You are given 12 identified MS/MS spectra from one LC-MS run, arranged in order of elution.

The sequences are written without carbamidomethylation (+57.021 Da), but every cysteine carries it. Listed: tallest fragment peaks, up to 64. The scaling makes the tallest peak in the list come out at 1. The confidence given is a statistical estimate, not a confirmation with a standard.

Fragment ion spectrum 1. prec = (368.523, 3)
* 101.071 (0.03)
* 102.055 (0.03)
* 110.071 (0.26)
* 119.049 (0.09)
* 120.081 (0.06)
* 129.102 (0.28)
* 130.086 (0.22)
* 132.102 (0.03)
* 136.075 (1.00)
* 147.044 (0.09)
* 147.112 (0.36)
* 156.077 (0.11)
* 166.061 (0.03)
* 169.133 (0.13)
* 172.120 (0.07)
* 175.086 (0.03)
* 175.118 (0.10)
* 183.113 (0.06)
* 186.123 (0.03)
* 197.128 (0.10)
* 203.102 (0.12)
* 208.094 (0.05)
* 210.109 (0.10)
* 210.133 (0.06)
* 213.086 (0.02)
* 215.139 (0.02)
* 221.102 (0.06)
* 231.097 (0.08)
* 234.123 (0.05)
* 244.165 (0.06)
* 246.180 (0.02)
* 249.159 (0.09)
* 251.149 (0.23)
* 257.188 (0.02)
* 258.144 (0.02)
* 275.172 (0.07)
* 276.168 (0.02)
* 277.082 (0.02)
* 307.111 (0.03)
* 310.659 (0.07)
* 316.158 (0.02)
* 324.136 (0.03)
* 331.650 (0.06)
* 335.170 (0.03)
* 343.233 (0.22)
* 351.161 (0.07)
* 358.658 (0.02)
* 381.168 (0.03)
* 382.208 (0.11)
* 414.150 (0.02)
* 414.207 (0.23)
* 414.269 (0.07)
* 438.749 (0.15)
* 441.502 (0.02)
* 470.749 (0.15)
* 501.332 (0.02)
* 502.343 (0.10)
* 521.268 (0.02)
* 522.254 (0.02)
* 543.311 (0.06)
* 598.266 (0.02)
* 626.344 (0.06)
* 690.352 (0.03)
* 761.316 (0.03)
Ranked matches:
#1 YLHM[+15.9949]EAPVK (confidence 99%)
Bond coverage: 7 of 8; Protein match: Mitogen-activated protein kinase kinase kinase 20 (MAP3K20, Q9NYL2); Protein's organism: Homo sapiens
Annotated peaks: 102.055 [immonium E], 110.071 [immonium H], 129.102 [y1-H2O], 130.086 [y1-NH3], 136.075 [immonium Y], 147.112 [y1], 169.133 [PV-CO internal], 172.120 [y3^2+], 197.128 [PV internal], 246.180 [y2], 249.159 [a2], 251.149 [LH internal], 277.082 [M[+15.9949]E internal], 343.233 [y3], 381.168 [b6^2+], 414.207 [b3], 414.269 [y4], 438.749 [y8-CH4SO^2+], 470.749 [y8^2+], 543.311 [y5], 626.344 [y6-CH4SO], 690.352 [y6]

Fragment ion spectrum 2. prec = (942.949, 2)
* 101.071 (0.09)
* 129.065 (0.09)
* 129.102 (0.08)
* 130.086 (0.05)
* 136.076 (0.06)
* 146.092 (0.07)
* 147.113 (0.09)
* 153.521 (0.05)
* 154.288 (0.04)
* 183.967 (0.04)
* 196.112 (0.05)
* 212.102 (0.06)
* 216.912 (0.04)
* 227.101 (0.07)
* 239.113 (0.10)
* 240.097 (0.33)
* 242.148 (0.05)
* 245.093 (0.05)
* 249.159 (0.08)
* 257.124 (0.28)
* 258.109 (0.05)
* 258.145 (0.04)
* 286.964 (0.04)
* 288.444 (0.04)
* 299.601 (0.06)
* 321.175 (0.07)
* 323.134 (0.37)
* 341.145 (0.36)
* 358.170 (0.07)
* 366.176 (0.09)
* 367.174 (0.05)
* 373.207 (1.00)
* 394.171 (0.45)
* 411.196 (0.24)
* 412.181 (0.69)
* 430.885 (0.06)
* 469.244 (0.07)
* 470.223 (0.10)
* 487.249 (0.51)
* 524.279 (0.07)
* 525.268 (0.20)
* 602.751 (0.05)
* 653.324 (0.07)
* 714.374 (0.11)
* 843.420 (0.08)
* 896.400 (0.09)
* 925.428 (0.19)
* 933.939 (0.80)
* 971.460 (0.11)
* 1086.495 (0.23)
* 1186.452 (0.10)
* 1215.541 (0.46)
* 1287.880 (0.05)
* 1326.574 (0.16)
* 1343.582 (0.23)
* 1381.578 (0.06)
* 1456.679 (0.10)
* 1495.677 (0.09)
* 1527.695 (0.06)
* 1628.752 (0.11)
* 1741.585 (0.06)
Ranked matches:
#1 QQTALQEDQENINPEK (confidence 99%)
Bond coverage: 12 of 15; Protein match: Cyclin-A2 (CCNA2, P20248); Protein's organism: Homo sapiens
Annotated peaks: 101.071 [a1], 129.102 [y1-H2O], 130.086 [y1-NH3], 147.113 [y1], 212.102 [NP internal], 227.101 [PE internal], 239.113 [b2-H2O], 240.097 [b2-NH3], 242.148 [LQ internal], 257.124 [b2], 258.109 [QE internal], 258.145 [y2-H2O], 341.145 [b3-NH3], 358.170 [b3], 373.207 [y3], 411.196 [b4-H2O], 412.181 [b4-NH3], 469.244 [y4-H2O], 470.223 [y4-NH3], 487.249 [y4], 524.279 [b5-H2O], 525.268 [b5-NH3], 653.324 [b6-NH3], 714.374 [y6], 843.420 [y7], 896.400 [b8-H2O], 933.939 [p-H2O^2+], 971.460 [y8], 1086.495 [y9], 1215.541 [y10], 1326.574 [y11-NH3], 1343.582 [y11], 1456.679 [y12], 1495.677 [b13-NH3], 1527.695 [y13], 1628.752 [y14]

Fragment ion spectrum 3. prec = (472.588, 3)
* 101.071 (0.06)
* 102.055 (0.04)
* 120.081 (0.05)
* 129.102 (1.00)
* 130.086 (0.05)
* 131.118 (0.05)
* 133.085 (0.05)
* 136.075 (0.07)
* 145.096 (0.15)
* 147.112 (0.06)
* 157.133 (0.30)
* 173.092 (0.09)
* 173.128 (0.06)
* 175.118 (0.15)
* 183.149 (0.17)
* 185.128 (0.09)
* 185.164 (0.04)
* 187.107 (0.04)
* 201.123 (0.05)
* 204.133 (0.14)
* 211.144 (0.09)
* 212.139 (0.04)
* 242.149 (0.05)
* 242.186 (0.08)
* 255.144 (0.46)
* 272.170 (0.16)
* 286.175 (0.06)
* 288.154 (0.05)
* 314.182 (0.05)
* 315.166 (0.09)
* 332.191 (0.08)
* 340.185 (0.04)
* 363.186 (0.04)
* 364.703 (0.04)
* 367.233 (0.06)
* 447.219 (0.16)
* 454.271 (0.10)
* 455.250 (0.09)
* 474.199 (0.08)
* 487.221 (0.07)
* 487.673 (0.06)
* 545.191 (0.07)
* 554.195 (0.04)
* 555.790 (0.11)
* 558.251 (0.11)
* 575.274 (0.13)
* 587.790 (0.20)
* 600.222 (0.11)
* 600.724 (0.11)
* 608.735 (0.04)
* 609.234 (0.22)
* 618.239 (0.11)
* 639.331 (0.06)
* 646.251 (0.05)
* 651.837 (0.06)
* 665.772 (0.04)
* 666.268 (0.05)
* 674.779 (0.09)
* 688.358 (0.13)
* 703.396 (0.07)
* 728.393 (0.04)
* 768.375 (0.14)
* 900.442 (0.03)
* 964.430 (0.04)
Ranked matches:
#1 IKPLEM[+15.9949]LQDQGK (confidence 99%)
Bond coverage: 9 of 11; Protein match: Mixed lineage kinase domain-like protein (MLKL, Q8NB16); Protein's organism: Homo sapiens
Annotated peaks: 101.071 [immonium Q], 102.055 [immonium E], 129.102 [y1-H2O], 130.086 [y1-NH3], 147.112 [y1], 187.107 [y2-NH3], 204.133 [y2], 242.186 [b2], 314.182 [y3-H2O], 315.166 [y3-NH3], 332.191 [y3], 340.185 [PLE internal], 364.703 [b6^2+], 447.219 [y4], 487.221 [PLEM[+15.9949] internal], 555.790 [y10-CH4SO^2+], 558.251 [y5-NH3], 575.274 [y5], 587.790 [y10^2+], 651.837 [y11^2+], 688.358 [y6], 728.393 [b6], 900.442 [y8-CH4SO], 964.430 [y8]

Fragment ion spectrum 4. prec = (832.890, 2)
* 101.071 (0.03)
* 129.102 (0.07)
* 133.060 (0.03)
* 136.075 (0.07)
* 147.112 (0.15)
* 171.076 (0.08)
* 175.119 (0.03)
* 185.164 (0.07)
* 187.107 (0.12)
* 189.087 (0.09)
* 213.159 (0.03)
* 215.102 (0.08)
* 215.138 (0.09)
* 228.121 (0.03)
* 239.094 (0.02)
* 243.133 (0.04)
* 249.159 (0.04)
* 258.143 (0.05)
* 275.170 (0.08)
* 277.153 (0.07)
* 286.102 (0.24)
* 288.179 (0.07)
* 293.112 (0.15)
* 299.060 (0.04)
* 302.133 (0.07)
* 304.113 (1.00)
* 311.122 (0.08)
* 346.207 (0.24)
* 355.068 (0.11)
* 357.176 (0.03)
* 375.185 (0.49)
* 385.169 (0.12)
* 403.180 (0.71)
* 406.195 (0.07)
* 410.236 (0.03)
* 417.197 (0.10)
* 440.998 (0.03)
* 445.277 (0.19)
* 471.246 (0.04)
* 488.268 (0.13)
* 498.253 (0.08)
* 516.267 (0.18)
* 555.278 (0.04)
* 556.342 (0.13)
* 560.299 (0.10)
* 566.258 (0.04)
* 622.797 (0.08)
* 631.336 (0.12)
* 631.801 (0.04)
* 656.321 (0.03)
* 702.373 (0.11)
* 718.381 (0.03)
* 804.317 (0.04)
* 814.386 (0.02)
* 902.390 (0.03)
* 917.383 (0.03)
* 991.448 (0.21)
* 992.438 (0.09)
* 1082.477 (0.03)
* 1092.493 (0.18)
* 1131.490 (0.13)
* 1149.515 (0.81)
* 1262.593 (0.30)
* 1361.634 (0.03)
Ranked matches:
#1 TSDVIGTCEAADVAQK (confidence 99%)
Bond coverage: 13 of 15; Protein match: STE20-like serine/threonine-protein kinase (SLK, Q9H2G2); Protein's organism: Homo sapiens
Annotated peaks: 101.071 [immonium Q], 129.102 [y1-H2O], 147.112 [y1], 171.076 [b2-H2O], 185.164 [VI-CO internal], 187.107 [DV-CO internal], 189.087 [b2], 213.159 [VI internal], 215.102 [DV internal], 258.143 [y2-NH3], 275.170 [y2], 286.102 [b3-H2O], 302.133 [SDV internal], 304.113 [b3], 346.207 [y3], 357.176 [AADV internal], 375.185 [a4], 385.169 [b4-H2O], 403.180 [b4], 445.277 [y4], 488.268 [a5], 498.253 [b5-H2O], 516.267 [b5], 555.278 [b6-H2O], 560.299 [y5], 566.258 [y11-H2O^2+], 622.797 [y12-H2O^2+], 631.336 [y6], 631.801 [y12^2+], 656.321 [b7-H2O], 702.373 [y7], 814.386 [y8-NH3], 991.448 [y9], 1092.493 [y10], 1131.490 [y11-H2O], 1149.515 [y11], 1262.593 [y12]

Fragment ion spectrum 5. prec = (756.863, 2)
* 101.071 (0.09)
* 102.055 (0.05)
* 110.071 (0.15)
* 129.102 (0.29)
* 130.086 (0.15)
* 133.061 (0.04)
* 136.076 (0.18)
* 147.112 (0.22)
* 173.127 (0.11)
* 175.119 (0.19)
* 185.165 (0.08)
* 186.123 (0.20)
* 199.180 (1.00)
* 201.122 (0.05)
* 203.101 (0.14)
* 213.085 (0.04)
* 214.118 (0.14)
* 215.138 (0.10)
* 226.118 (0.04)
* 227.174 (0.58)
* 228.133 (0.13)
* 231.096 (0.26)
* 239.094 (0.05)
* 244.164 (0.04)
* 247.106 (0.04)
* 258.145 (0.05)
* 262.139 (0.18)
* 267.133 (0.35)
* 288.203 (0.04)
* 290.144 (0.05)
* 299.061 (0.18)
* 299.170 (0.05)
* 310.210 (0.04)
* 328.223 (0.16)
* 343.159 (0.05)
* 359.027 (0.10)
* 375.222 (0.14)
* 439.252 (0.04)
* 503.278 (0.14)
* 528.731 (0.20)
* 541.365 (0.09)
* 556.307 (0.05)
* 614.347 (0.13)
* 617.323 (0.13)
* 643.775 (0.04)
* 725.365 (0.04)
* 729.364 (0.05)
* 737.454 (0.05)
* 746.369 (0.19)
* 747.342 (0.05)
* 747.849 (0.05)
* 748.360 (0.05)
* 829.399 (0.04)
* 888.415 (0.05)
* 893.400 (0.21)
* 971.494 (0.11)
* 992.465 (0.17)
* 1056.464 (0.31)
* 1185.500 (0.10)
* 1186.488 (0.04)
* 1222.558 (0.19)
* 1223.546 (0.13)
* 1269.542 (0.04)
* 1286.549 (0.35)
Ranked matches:
#1 IITEYM[+15.9949]ENGALDK (confidence 99%)
Bond coverage: 10 of 12; Protein match: Ephrin type-A receptor 2 (EPHA2, P29317); Protein's organism: Homo sapiens
Annotated peaks: 102.055 [immonium E], 129.102 [y1-H2O], 130.086 [y1-NH3], 136.076 [immonium Y], 147.112 [y1], 199.180 [a2], 203.101 [TE-CO internal], 213.085 [TE-H2O internal], 215.138 [IT internal], 227.174 [b2], 231.096 [TE internal], 262.139 [y2], 310.210 [b3-H2O], 328.223 [b3], 375.222 [y3], 439.252 [b4-H2O], 503.278 [y5], 528.731 [y9^2+], 617.323 [y6], 643.775 [y11^2+], 746.369 [y7], 747.849 [p-H2O^2+], 748.360 [p-NH3^2+], 829.399 [y8-CH4SO], 893.400 [y8], 992.465 [y9-CH4SO], 1056.464 [y9], 1185.500 [y10], 1222.558 [y11-CH4SO], 1269.542 [y11-NH3], 1286.549 [y11]

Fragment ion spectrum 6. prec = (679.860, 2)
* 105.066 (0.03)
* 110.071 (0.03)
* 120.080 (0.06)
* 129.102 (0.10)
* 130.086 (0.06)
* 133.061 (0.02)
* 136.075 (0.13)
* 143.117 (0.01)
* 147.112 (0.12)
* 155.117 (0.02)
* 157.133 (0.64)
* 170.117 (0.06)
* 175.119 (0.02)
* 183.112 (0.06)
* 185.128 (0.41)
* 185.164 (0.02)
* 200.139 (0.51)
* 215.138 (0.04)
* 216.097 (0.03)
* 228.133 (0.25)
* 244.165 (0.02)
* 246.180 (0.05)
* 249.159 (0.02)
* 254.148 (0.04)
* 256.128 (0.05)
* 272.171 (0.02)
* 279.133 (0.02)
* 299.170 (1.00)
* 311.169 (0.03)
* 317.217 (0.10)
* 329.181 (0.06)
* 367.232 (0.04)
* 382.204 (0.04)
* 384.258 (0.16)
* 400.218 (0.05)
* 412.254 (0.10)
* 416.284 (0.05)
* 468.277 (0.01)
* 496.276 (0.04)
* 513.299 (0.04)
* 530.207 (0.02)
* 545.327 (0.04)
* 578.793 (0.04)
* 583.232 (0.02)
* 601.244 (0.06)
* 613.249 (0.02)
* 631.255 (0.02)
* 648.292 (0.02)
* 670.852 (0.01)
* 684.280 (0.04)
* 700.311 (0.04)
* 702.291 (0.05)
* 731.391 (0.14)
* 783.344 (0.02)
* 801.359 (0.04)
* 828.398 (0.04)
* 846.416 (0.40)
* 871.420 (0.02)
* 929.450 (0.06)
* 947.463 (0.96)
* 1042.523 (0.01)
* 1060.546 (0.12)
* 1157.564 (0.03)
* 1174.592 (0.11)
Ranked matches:
#1 AINITN[+0.9840]GEEVAVK (confidence 99%)
Bond coverage: 10 of 12; Protein match: Casein kinase I isoform alpha (CSNK1A1, P48729); Protein's organism: Homo sapiens
Annotated peaks: 129.102 [y1-H2O], 130.086 [y1-NH3], 147.112 [y1], 157.133 [a2], 185.128 [b2], 200.139 [IN-CO internal], 215.138 [IT internal], 228.133 [IN internal], 246.180 [y2], 299.170 [b3], 311.169 [NIT-H2O internal], 317.217 [y3], 329.181 [NIT internal], 384.258 [a4], 412.254 [b4], 416.284 [y4], 496.276 [b5-NH3], 513.299 [b5], 545.327 [y5], 578.793 [y11-H2O^2+], 670.852 [p-H2O^2+], 731.391 [y7], 828.398 [y8-H2O], 846.416 [y8], 929.450 [y9-H2O], 947.463 [y9], 1060.546 [y10], 1157.564 [y11-NH3], 1174.592 [y11]

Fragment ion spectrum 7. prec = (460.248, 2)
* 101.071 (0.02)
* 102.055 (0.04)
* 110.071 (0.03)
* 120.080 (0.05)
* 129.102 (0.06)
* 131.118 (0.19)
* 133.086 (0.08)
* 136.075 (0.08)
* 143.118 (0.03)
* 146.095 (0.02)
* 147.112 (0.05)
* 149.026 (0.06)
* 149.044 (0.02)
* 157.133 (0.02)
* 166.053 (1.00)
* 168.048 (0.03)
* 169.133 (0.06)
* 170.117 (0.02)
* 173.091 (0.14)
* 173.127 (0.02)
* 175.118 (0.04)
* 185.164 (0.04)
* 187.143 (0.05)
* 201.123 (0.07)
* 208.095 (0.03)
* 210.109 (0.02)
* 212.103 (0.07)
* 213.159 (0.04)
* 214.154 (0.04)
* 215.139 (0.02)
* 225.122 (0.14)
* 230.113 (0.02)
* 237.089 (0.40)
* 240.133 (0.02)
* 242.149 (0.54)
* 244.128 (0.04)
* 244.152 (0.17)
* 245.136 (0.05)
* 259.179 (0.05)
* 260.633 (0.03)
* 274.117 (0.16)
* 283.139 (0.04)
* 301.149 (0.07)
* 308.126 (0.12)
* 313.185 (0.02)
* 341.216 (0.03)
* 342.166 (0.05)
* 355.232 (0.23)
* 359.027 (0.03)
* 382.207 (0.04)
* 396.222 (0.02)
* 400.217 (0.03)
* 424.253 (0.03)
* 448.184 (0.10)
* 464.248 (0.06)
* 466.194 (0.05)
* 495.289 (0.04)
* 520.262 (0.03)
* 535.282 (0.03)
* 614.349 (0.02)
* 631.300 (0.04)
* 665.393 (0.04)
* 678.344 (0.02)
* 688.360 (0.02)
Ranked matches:
#1 LQLVGTAAM[+15.9949] (confidence 99%)
Bond coverage: 6 of 8
Annotated peaks: 101.071 [immonium Q], 102.055 [y1-CH4SO], 166.053 [y1], 173.091 [y2-CH4SO], 185.164 [LV-CO internal], 212.103 [GTA-H2O internal], 213.159 [LV internal], 214.154 [a2], 225.122 [b2-NH3], 230.113 [GTA internal], 237.089 [y2], 242.149 [b2], 244.128 [y3-CH4SO], 301.149 [GTAA internal], 308.126 [y3], 341.216 [QLV internal], 355.232 [b3], 448.184 [y5-H2O], 466.194 [y5], 614.349 [y7-CH4SO], 665.393 [b7-H2O], 678.344 [y7]

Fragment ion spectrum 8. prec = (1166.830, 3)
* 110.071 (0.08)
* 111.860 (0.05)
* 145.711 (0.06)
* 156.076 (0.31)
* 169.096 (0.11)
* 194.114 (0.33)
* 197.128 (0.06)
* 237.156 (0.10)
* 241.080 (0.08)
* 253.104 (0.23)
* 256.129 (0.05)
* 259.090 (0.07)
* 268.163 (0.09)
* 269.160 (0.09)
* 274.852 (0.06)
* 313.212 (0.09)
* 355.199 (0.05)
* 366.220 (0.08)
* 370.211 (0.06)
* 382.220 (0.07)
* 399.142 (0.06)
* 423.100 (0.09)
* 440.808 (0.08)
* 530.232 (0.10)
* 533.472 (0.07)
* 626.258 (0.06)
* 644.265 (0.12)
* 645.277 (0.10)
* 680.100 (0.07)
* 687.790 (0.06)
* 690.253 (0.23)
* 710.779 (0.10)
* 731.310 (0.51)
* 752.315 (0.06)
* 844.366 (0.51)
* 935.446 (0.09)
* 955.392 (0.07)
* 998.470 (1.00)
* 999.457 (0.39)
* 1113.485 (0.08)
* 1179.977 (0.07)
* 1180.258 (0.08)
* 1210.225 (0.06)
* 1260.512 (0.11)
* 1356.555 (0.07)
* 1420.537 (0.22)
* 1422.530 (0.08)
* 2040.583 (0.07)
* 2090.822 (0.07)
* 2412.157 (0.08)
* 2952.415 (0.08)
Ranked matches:
#1 ELEEETGYKGDIAECSPAVCM[+15.9949]DPGLSNCTIH (confidence 90%)
Bond coverage: 11 of 30; Protein match: ADP-sugar pyrophosphatase (NUDT5, Q9UKK9); Protein's organism: Homo sapiens
Annotated peaks: 110.071 [immonium H], 156.076 [y1], 169.096 [PA internal], 241.080 [EE-H2O internal], 256.129 [SPA internal], 259.090 [EE internal], 268.163 [PAV internal], 269.160 [y2], 355.199 [SPAV internal], 370.211 [y3], 423.100 [CM[+15.9949]D internal], 530.232 [y4], 626.258 [b11^2+], 690.253 [PAVCM[+15.9949]D internal], 710.779 [y12^2+], 731.310 [b6], 844.366 [y15^2+], 998.470 [y9], 1113.485 [y10], 1260.512 [y11], 1356.555 [y12-CH4SO], 1420.537 [y12]

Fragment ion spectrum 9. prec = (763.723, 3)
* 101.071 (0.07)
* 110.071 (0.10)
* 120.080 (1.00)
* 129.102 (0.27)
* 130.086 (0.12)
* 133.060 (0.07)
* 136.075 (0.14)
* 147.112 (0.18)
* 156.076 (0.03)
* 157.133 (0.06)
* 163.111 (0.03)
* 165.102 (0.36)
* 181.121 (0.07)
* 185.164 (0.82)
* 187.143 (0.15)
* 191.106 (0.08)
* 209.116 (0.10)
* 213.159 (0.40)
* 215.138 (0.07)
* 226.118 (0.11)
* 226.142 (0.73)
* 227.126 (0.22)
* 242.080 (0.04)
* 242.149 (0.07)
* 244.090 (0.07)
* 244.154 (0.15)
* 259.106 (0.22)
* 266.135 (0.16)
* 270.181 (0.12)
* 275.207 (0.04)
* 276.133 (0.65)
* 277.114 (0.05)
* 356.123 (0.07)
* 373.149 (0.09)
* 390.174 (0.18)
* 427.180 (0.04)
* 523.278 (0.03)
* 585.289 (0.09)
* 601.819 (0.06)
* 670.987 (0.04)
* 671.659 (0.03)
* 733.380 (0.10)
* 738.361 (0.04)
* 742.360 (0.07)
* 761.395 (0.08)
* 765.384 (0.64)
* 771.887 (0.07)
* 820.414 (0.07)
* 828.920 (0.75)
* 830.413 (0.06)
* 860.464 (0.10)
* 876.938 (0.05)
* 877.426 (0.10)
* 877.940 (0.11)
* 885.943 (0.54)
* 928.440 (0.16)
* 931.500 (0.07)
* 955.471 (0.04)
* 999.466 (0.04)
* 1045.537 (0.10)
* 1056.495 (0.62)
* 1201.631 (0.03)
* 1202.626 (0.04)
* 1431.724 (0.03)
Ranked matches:
#1 NKFQNPQTEGVNAVEDEIKK via the M+1 peak (confidence 90%)
Bond coverage: 10 of 19; Protein match: AP2-associated protein kinase 1 (AAK1, Q2M2I8); Protein's organism: Homo sapiens
Annotated peaks: 101.071 [immonium Q], 120.080 [immonium F], 129.102 [y1-H2O], 130.086 [y1-NH3], 147.112 [y1], 226.118 [b2-NH3], 275.207 [y2], 390.174 [FQN internal], 523.278 [y9^2+], 761.395 [y6], 771.887 [y14-NH3^2+], 820.414 [y15-NH3^2+], 828.920 [y15^2+], 860.464 [y7], 876.938 [y16-H2O^2+], 877.426 [y16-NH3^2+], 885.943 [y16^2+], 931.500 [y8], 1045.537 [y9], 1201.631 [y11], 1202.626 [y11 M+1], 1431.724 [y13]

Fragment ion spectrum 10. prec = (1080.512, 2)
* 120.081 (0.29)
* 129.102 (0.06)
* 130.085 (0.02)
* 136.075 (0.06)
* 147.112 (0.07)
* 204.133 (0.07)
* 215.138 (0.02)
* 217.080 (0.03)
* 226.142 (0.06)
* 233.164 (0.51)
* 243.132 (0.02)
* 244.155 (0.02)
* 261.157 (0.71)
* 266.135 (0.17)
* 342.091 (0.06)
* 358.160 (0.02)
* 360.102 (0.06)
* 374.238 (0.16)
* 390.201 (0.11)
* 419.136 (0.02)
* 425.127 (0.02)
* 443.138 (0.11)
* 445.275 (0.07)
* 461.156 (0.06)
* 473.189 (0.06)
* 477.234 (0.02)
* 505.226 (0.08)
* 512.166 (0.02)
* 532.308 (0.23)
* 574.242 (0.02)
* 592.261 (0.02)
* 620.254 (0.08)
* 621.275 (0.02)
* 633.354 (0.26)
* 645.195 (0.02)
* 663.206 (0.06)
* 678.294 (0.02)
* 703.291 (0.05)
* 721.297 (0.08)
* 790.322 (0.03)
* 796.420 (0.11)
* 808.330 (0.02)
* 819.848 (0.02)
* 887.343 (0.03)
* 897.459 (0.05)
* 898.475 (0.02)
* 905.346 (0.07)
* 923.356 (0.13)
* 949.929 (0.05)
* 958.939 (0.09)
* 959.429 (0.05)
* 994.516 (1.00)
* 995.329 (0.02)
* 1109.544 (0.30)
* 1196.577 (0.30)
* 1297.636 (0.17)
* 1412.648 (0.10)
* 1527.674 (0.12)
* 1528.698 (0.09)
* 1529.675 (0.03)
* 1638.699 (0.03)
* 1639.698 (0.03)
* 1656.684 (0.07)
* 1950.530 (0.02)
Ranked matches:
#1 SRFLEDDTSDPTYTSALGGK (confidence 90%)
Bond coverage: 15 of 19; Protein match: Ephrin type-B receptor 2 (EPHB2, P29323); Protein's organism: Homo sapiens
Annotated peaks: 120.081 [immonium F], 129.102 [y1-H2O], 130.085 [y1-NH3], 136.075 [immonium Y], 147.112 [y1], 204.133 [y2], 215.138 [LE-CO internal], 217.080 [DT internal], 243.132 [LE internal], 261.157 [y3], 342.091 [EDD-H2O internal], 358.160 [LED internal], 360.102 [EDD internal], 374.238 [y4], 390.201 [FLE internal], 445.275 [y5], 473.189 [LEDD internal], 505.226 [FLED internal], 532.308 [y6], 633.354 [y7], 796.420 [y8], 819.848 [y16-H2O^2+], 897.459 [y9], 949.929 [y18-H2O^2+], 958.939 [y18^2+], 994.516 [y10], 1109.544 [y11], 1196.577 [y12], 1297.636 [y13], 1412.648 [y14], 1638.699 [y16-H2O], 1639.698 [y16-NH3]

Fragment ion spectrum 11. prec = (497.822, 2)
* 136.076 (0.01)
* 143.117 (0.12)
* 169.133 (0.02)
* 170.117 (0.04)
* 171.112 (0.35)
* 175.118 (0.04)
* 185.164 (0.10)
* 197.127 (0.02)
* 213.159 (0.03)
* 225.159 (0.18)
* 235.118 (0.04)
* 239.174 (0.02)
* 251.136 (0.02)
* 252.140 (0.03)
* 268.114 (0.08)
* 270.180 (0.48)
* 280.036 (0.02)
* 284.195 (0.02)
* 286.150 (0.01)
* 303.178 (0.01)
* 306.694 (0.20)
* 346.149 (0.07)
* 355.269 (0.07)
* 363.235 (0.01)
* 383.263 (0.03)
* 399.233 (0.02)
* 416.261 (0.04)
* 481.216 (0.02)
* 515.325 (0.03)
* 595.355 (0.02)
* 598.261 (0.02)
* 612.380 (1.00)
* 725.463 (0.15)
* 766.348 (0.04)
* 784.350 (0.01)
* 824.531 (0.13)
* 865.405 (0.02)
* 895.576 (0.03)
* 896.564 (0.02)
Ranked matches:
#1 VAVIPVLQR (confidence 99%)
Bond coverage: 8 of 8; Protein match: ADP-sugar pyrophosphatase (NUDT5, Q9UKK9); Protein's organism: Homo sapiens
Annotated peaks: 143.117 [a2], 169.133 [PV-CO internal], 171.112 [b2], 175.118 [y1], 185.164 [VI-CO internal], 197.127 [PV internal], 213.159 [VI internal], 270.180 [b3], 284.195 [AVI internal], 286.150 [y2-NH3], 303.178 [y2], 306.694 [y5^2+], 355.269 [a4], 363.235 [y6^2+], 383.263 [b4], 399.233 [y3-NH3], 416.261 [y3], 515.325 [y4], 595.355 [y5-NH3], 612.380 [y5], 725.463 [y6], 824.531 [y7], 895.576 [y8]

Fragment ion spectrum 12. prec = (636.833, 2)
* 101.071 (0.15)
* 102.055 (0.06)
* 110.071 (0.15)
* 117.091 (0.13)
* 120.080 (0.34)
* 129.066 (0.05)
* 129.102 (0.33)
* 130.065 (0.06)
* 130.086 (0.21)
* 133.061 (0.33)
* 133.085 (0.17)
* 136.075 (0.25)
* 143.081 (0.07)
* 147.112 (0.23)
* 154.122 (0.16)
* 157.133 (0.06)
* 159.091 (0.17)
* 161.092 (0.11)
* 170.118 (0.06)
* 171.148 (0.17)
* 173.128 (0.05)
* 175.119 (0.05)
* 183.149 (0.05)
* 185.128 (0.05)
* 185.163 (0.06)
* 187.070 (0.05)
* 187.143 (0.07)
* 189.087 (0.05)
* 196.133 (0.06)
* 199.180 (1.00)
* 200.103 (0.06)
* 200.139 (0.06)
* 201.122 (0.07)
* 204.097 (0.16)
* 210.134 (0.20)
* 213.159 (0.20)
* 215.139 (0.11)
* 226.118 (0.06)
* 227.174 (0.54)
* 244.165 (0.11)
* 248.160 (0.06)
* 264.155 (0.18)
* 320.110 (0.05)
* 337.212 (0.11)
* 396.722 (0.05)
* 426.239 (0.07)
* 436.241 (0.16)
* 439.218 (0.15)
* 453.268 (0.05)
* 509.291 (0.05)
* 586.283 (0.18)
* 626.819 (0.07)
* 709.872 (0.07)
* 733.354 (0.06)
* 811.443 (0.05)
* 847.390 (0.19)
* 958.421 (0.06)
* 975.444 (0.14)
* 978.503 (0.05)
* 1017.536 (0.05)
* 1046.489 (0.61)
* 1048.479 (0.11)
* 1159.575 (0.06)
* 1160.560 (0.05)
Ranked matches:
#1 ILAQNFFYEK (confidence 99%)
Bond coverage: 8 of 9; Protein match: Heparan sulfate 2-O-sulfotransferase 1 (HS2ST1, Q7LGA3); Protein's organism: Homo sapiens
Annotated peaks: 101.071 [immonium Q], 102.055 [immonium E], 120.080 [immonium F], 129.102 [y1-H2O], 130.086 [y1-NH3], 136.075 [immonium Y], 147.112 [y1], 157.133 [LA-CO internal], 185.128 [LA internal], 199.180 [a2], 200.103 [AQ internal], 227.174 [b2], 439.218 [y3], 586.283 [y4], 733.354 [y5], 847.390 [y6], 958.421 [y7-NH3], 975.444 [y7], 1046.489 [y8], 1159.575 [y9]

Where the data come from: Organism: Homo sapiens. The sample: extract: multidrug inhibitor bead kinase enrichment; method: 2 m monolithic silica-C18 column, Q Exactive. MS/MS fragmentation: HCD.